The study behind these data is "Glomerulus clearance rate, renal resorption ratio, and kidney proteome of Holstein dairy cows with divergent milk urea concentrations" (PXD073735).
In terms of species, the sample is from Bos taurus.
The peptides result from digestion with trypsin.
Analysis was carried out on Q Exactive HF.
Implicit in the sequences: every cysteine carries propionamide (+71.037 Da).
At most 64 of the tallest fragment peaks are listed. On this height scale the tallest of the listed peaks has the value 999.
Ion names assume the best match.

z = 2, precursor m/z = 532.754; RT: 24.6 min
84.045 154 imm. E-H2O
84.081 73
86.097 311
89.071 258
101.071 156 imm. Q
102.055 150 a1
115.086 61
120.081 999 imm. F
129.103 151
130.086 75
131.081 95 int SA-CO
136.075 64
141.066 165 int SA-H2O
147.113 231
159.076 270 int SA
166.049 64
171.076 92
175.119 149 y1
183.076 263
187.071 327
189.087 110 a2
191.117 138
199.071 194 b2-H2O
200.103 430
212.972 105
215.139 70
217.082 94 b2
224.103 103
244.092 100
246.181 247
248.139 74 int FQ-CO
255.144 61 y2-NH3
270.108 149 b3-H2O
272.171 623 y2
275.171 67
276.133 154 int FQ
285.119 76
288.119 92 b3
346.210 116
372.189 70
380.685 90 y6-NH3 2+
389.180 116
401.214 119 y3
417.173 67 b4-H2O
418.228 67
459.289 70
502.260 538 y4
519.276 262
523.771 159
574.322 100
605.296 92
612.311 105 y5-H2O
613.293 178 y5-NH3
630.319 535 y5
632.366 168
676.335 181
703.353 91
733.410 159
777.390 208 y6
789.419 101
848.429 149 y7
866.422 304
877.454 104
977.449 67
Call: ESAFQTEPR (confidence 0.99)
PTMs: none; Elemental formula: C45H69N13O17; Calculated monoisotopic mass: 1063.4934 Da; Explained intensity: 51%; Backbone bonds with an ion: 7 of 8; Protein's organism: Bos taurus; Order taken from the database: E1-S2